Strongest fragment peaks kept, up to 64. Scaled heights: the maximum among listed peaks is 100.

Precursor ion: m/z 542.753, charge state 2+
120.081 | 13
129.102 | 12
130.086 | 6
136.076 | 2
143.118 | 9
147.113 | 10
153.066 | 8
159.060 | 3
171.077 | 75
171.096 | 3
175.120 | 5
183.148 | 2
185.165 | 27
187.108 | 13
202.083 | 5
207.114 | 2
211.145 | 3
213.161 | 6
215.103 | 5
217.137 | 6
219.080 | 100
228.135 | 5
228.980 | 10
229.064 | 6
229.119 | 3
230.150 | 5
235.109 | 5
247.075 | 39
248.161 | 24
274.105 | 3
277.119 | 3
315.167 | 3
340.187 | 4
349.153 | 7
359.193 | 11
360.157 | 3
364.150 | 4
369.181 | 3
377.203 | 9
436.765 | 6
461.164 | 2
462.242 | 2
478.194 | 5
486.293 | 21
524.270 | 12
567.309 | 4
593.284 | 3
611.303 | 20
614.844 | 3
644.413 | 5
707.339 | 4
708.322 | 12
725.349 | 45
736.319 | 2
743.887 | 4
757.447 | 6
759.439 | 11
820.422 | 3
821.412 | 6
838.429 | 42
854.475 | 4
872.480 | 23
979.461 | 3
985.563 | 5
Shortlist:
* DMLNSFETK (confidence 0.99)
Theoretical neutral mass: 1083.4907 Da | Share of listed intensity explained: 59% | Cleavages seen: 7 of 8 | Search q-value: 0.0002
Peak assignments:
147.11,y1
248.16,y2
377.20,y3
524.27,y4
611.30,y5
725.35,y6
838.43,y7
247.08,b2
360.16,b3
129.10,y1-H2O
130.09,y1-NH3
230.15,y2-H2O
359.19,y3-H2O
707.34,y6-H2O
708.32,y6-NH3
820.42,y7-H2O
821.41,y7-NH3
229.06,b2-H2O
219.08,a2
202.08,int NS
207.11,int SF-CO
228.14,int LN
235.11,int SF
277.12,int FE
315.17,int LNS
349.15,int NSF
364.15,int SFE
478.19,int NSFE
120.08,imm. F

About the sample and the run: Sample conditions: organism: Metallosphaera javensis; material: whole cells; treatment: none (host monoculture). The protease here was trypsin. Measured on Orbitrap Exploris 480 (HCD).